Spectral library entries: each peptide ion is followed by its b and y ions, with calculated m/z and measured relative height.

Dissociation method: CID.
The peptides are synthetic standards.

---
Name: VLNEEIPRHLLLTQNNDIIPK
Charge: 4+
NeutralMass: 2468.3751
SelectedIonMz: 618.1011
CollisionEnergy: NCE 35
x: [742.746, 1057.074, 753.081, 667.357, 585.288, 585.361, 244.166, 828.975, 591.000, 591.344, 1000.532, 699.404, 813.446, 552.986, 764.946, 885.997, 470.334, 715.067, 657.880, 714.422, 629.015, 629.039, 510.300, 357.250, 471.256, 790.776, 521.780, 213.160, 407.227, 601.338, 775.097, 1007.576, 476.617, 544.796, 837.986, 941.505, 943.018, 943.055, 951.526, 698.372, 350.205, 1042.553, 327.203, 1113.616, 456.245, 578.322, 795.425, 759.936, 672.053, 558.993, 1088.585, 293.184, 235.670, 1314.753, 179.128, 1201.669, 634.864, 1427.837, 1155.637, 1129.119]
rel: [100, 96, 84, 71, 66, 66, 65, 60, 58, 58, 55, 54, 50, 39, 36, 32, 31, 30, 29, 29, 28, 28, 25, 22, 22, 19, 13, 13, 11, 11, 10, 8, 7, 6, 6, 5, 5, 5, 4, 4, 3, 3, 3, 3, 2, 2, 2, 2, 2, 2, 1, 1, 1, 1, 1, 1, 1, 1, 1, 1]
ion: ["b_19^3", "b_18^2", "y_19^3", "b_17^3", "b_5", "y_5", "y_2", "b_14^2", "b_15^3", "y_15^3", "b_17^2", "y_6", "y_7", "b_14^3", "b_13^2", "b_15^2", "y_4", "y_18^3", "b_11^2", "b_12^2", "b_16^3", "y_16^3", "b_13^3", "y_3", "y_8^2", "y_20^3", "y_9^2", "b_2", "y_7^2", "b_10^2", "b_20^3", "y_17^2", "b_12^3", "b_9^2", "y_14^2", "y_8", "b_16^2", "y_16^2", "b_8", "b_6", "y_6^2", "y_9", "b_3", "b_19^2", "b_4", "y_10^2", "b_7", "y_13^2", "y_17^3", "y_14^3", "b_9", "y_5^2", "y_4^2", "b_11", "y_3^2", "b_10", "y_11^2", "b_12", "y_10", "y_19^2"]

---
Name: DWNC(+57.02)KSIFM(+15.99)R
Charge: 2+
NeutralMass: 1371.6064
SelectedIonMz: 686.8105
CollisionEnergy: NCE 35
x: [629.297, 669.339, 536.257, 957.464, 797.434, 469.223, 576.187, 582.307, 302.114, 479.236, 1071.507, 416.156, 904.398, 1051.467, 704.282, 791.314, 399.221, 1198.502, 322.154, 599.755, 396.161, 526.237, 335.173, 1257.587]
rel: [100, 30, 11, 7, 6, 5, 4, 4, 3, 3, 2, 2, 2, 1, 1, 1, 1, 1, 1, 1, 1, 1, 1, 1]
ion: ["y_9^2", "y_5", "y_8^2", "y_7", "y_6", "y_3", "b_4", "y_4", "b_2", "y_7^2", "y_8", "b_3", "b_7", "b_8", "b_5", "b_6", "y_6^2", "b_9", "y_2", "b_9^2", "b_6^2", "b_8^2", "y_5^2", "y_9"]

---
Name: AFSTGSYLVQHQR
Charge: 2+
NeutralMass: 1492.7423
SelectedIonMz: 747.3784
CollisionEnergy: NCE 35
x: [638.326, 568.295, 667.363, 780.448, 440.236, 594.810, 943.511, 1087.564, 711.860, 1030.543, 303.178, 1191.579, 1275.644, 926.462, 544.286, 1188.612, 1319.638, 515.775, 551.246, 827.393, 1054.520, 714.309, 660.323, 472.259, 306.145, 464.214, 219.113, 596.293, 407.193, 1422.712]
rel: [100, 89, 69, 55, 43, 42, 38, 33, 23, 23, 17, 16, 12, 11, 11, 10, 10, 9, 9, 8, 5, 5, 5, 4, 3, 2, 1, 1, 1, 1]
ion: ["y_11^2", "y_4", "y_5", "y_6", "y_3", "y_10^2", "y_7", "y_9", "y_12^2", "y_8", "y_2", "b_11", "y_11", "b_9", "y_9^2", "y_10", "b_12", "y_8^2", "b_6", "b_8", "b_10", "b_7", "b_12^2", "y_7^2", "b_3", "b_5", "b_2", "b_11^2", "b_4", "y_12"]

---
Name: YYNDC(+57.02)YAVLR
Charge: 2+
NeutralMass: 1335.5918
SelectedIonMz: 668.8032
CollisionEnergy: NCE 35
x: [1010.472, 896.429, 781.403, 458.309, 288.203, 327.134, 621.372, 387.271, 556.204, 587.271, 1049.403, 505.740, 441.177, 950.335, 1162.487, 879.298, 716.234, 1173.536, 391.205, 448.718, 311.190]
rel: [100, 30, 24, 20, 20, 20, 19, 18, 14, 12, 11, 10, 7, 6, 6, 5, 4, 3, 1, 1, 1]
ion: ["y_8", "y_7", "y_6", "y_4", "y_2", "b_2", "y_5", "y_3", "b_4", "y_9^2", "b_8", "y_8^2", "b_3", "b_7", "b_9", "b_6", "b_5", "y_9", "y_6^2", "y_7^2", "y_5^2"]

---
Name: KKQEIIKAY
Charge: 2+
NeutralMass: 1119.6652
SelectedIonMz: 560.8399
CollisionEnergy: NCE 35
x: [470.303, 740.466, 434.784, 496.792, 868.561, 381.213, 182.081, 992.578, 253.118, 494.297, 627.382, 864.483, 514.298, 607.381, 736.424, 257.197, 939.599, 385.256, 432.745, 304.194, 314.195, 247.652]
rel: [100, 38, 37, 21, 18, 18, 11, 11, 11, 10, 9, 9, 6, 6, 5, 5, 4, 3, 1, 1, 1, 1]
ion: ["b_8^2", "b_6", "b_7^2", "y_8^2", "b_7", "y_3", "y_1", "y_8", "y_2", "y_4", "b_5", "y_7", "b_4", "y_5", "y_6", "b_2", "b_8", "b_3", "y_7^2", "y_5^2", "b_5^2", "y_4^2"]

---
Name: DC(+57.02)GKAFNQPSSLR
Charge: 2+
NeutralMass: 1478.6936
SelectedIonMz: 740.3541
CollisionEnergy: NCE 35
x: [682.841, 1019.527, 559.320, 948.490, 801.421, 687.378, 532.218, 921.388, 602.825, 679.287, 574.315, 333.086, 461.181, 461.198, 793.330, 1204.643, 276.065, 375.235, 1305.589, 462.267, 1105.473, 1018.441, 1147.622, 288.203, 510.267, 1192.505, 401.214, 553.240, 344.193, 509.724, 474.749, 397.169]
rel: [100, 63, 58, 46, 27, 16, 14, 12, 12, 12, 8, 7, 7, 7, 6, 5, 4, 4, 3, 3, 1, 1, 1, 1, 1, 1, 1, 1, 1, 1, 1, 1]
ion: ["y_12^2", "y_9", "y_5", "y_8", "y_7", "y_6", "b_5", "b_8", "y_11^2", "b_6", "y_10^2", "b_3", "b_4", "b_8^2", "b_7", "y_11", "b_2", "y_3", "b_12", "y_4", "b_10", "b_9", "y_10", "y_2", "y_9^2", "b_11", "y_7^2", "b_10^2", "y_6^2", "b_9^2", "y_8^2", "b_7^2"]

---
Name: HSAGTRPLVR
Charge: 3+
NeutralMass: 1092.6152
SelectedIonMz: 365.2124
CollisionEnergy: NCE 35
x: [478.785, 484.324, 435.269, 353.157, 460.259, 225.098, 305.656, 175.119, 399.751, 410.725, 242.666, 296.135, 387.271, 274.187, 454.204, 371.240, 610.306, 113.053, 177.082, 640.425, 194.139, 820.442]
rel: [100, 55, 41, 39, 12, 9, 8, 7, 6, 3, 2, 2, 1, 1, 1, 1, 1, 1, 1, 1, 1, 1]
ion: ["y_9^2", "y_4", "y_8^2", "b_4", "b_9^2", "b_2", "b_6^2", "y_1", "y_7^2", "b_8^2", "y_4^2", "b_3", "y_3", "y_2", "b_5", "y_6^2", "b_6", "b_2^2", "b_4^2", "y_5", "y_3^2", "b_8"]

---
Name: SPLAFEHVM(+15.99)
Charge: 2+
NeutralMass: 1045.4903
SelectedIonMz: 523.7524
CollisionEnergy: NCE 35
x: [678.292, 749.329, 480.236, 369.213, 431.710, 862.413, 298.176, 402.181, 881.452, 185.092, 516.282, 531.223, 265.122, 645.324, 782.383, 166.053, 441.229, 339.649, 391.695, 375.168, 266.115, 959.466]
rel: [100, 88, 56, 37, 35, 34, 31, 16, 15, 13, 12, 10, 10, 8, 8, 6, 3, 2, 1, 1, 1, 1]
ion: ["y_5", "y_6", "y_8^2", "b_4", "y_7^2", "y_7", "b_3", "y_3", "b_8", "b_2", "b_5", "y_4", "y_2", "b_6", "b_7", "y_1", "b_8^2", "y_5^2", "b_7^2", "y_6^2", "y_4^2", "y_8"]

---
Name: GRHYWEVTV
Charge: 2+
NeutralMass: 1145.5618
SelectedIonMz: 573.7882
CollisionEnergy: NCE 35
x: [515.249, 464.725, 928.442, 219.134, 514.252, 415.191, 318.202, 829.374, 700.331, 545.277, 350.669, 351.189, 633.324, 447.245, 933.446, 1029.490, 214.130, 467.227, 796.388]
rel: [100, 76, 35, 20, 19, 18, 15, 14, 11, 6, 5, 5, 4, 4, 2, 2, 1, 1, 1]
ion: ["b_8^2", "b_7^2", "b_7", "y_2", "b_4", "b_6^2", "y_3", "b_6", "b_5", "y_8^2", "b_5^2", "b_3", "y_5", "y_4", "y_7", "b_8", "b_2", "y_7^2", "y_6"]